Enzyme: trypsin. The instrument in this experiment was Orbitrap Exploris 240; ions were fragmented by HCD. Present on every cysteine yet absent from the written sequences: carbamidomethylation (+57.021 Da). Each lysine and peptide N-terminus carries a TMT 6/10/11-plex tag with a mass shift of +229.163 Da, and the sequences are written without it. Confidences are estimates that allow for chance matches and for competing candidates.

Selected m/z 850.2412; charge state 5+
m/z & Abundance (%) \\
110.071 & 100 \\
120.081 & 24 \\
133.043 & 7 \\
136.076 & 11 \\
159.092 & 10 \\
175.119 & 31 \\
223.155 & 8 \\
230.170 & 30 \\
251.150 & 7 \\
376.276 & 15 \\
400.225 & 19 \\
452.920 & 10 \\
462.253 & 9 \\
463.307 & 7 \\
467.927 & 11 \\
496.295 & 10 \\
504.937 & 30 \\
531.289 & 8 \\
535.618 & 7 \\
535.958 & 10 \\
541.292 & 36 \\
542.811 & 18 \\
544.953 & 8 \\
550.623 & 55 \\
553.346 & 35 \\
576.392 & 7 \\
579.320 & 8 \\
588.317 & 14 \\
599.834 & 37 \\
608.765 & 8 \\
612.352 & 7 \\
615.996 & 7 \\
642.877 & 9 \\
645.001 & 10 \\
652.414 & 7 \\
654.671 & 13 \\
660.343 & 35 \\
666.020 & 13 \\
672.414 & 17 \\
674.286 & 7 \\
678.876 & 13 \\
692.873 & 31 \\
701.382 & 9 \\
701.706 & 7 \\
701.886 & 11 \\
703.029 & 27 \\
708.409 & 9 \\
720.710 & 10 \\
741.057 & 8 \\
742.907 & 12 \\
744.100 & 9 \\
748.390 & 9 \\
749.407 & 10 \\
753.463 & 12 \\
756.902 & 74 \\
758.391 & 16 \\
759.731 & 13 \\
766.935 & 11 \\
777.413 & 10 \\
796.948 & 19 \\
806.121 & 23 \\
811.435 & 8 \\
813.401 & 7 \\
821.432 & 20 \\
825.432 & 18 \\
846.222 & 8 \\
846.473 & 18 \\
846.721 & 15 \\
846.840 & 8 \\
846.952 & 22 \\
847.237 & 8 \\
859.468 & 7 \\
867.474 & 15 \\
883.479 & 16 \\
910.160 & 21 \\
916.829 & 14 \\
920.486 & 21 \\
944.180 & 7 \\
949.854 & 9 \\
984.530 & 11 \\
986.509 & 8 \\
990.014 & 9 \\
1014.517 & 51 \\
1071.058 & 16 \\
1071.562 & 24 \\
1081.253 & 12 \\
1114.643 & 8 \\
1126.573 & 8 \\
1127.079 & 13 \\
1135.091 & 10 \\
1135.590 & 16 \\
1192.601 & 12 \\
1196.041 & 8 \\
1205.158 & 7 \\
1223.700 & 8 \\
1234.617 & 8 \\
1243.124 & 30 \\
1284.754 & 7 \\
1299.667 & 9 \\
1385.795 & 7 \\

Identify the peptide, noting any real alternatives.
KEGSSHNWQHITDQIGMFCFTGLKPEQVER (very high)

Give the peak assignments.
m/z 175.119: y1
m/z 531.289: y4
m/z 1114.643: y7
m/z 1284.754: y9
m/z 642.877: y9^2+
m/z 1385.795: y10
m/z 766.935: y11^2+
m/z 846.952: y12^2+
m/z 920.486: y13^2+
m/z 1014.517: y15^2+
m/z 1071.058: y16^2+
m/z 1135.091: y17^2+
m/z 1192.601: y18^2+
m/z 1243.124: y19^2+
m/z 1299.667: y20^2+
m/z 542.811: b6^2+
m/z 599.834: b7^2+
m/z 400.225: b7^3+
m/z 692.873: b8^2+
m/z 462.253: b8^3+
m/z 756.902: b9^2+
m/z 504.937: b9^3+
m/z 825.432: b10^2+
m/z 550.623: b10^3+
m/z 588.317: b11^3+
m/z 990.014: b13^2+
m/z 703.029: b14^3+
m/z 759.731: b16^3+
m/z 1126.573: y17-NH3^2+
m/z 1234.617: y19-NH3^2+
m/z 748.390: b9-NH3^2+
m/z 846.840: prec-NH3^5+
m/z 223.155: int HI-CO
m/z 251.150: int HI
m/z 110.071: Imm-H
m/z 120.081: Imm-F
m/z 133.043: Imm-C(cam)
m/z 159.092: Imm-W
m/z 230.170: intact tag
m/z 1071.562: y16^2+ iso1
m/z 1127.079: y17-NH3^2+ iso1
m/z 1135.590: y17^2+ iso1

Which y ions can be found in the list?
y1, y4, y7, y9, y10, y11, y12, y13, y15, y16, y17, y18, y19 and y20.